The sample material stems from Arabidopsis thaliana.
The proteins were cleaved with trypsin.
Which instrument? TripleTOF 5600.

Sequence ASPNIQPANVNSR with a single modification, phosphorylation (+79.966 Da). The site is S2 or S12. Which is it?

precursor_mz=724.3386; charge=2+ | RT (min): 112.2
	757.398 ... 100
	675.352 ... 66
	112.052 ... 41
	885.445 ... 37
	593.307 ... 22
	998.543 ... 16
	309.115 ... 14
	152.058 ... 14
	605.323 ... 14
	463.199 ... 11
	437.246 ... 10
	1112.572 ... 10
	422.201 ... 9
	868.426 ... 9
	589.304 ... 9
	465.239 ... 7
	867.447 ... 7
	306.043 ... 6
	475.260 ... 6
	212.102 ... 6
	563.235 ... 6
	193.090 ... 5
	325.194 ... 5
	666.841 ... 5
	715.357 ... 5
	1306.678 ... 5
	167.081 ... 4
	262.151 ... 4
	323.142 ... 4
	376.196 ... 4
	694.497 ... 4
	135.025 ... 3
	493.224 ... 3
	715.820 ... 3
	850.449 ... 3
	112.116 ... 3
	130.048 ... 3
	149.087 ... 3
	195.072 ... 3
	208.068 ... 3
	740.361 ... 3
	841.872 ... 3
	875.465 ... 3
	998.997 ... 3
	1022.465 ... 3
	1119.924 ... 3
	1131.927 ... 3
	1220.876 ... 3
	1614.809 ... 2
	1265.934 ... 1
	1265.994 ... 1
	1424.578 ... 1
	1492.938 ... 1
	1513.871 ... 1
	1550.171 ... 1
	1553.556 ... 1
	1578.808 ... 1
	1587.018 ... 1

The modification must be on S2, not on S12, to fit y7 at 757.398, y8 at 885.445 and y9 at 998.543. The site is S2, and the peptide is written AS[+79.9663]PNIQPANVNSR.

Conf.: 99%
Peak identities: 262.15 -> y2, 376.20 -> y3, 475.26 -> y4, 589.30 -> y5, 757.40 -> y7, 885.45 -> y8, 998.54 -> y9, 1112.57 -> y10, 605.32 -> y11++, 740.36 -> y7-NH3, 867.45 -> y8-H2O, 868.43 -> y8-NH3, 465.24 -> b5-H3PO4, 593.31 -> b6-H3PO4, 675.35 -> precursor-H3PO4++, 715.82 -> precursor-NH3++, 212.10 -> PN internal